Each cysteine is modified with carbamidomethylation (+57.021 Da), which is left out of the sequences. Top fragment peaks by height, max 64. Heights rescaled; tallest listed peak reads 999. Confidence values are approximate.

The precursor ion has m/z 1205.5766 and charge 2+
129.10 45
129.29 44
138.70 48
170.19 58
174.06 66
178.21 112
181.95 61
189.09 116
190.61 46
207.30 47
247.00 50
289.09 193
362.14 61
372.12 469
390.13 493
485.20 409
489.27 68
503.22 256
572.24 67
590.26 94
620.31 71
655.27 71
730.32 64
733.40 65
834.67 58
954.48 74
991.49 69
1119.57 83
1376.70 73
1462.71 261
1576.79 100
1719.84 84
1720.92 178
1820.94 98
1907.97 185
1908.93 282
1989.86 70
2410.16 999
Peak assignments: 129.10: y1-H2O; 174.06: b1; 189.09: internal ST; 289.09: b2; 362.14: a3; 372.12: b3-H2O; 390.13: b3; 485.20: b4-H2O; 489.27: y4; 503.22: b4; 572.24: b5-H2O; 590.26: b5; 620.31: y5; 730.32: b7-H2O; 733.40: y6; 954.48: y18(2+); 991.49: y8; 1119.57: y9; 1462.71: y13; 1719.84: y16; 1820.94: y17; 1907.97: y18; 2410.16: precursor
Assignment: (ac)-MDTLSTGSLSGAQKEELMDQVK
Assignment confidence: almost certain
Modifications: acetylation on the N-terminus
Formula: C99H168N26O39S2
Calculated monoisotopic mass: 2409.1403 Da
Explained intensity: 77%
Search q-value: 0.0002

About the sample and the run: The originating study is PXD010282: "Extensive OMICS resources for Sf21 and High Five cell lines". The study covers Spodoptera frugiperda and Trichoplusia ni. Sample conditions: strain: High Five; material: cells; extract: tryptic peptides, high pH reversed-phase prefractionated; method: MaxQuant Andromeda peak list, HCD FTMS. Digest: trypsin. Fragment peaks have been charge-reduced to 1+ wherever their charge could be determined.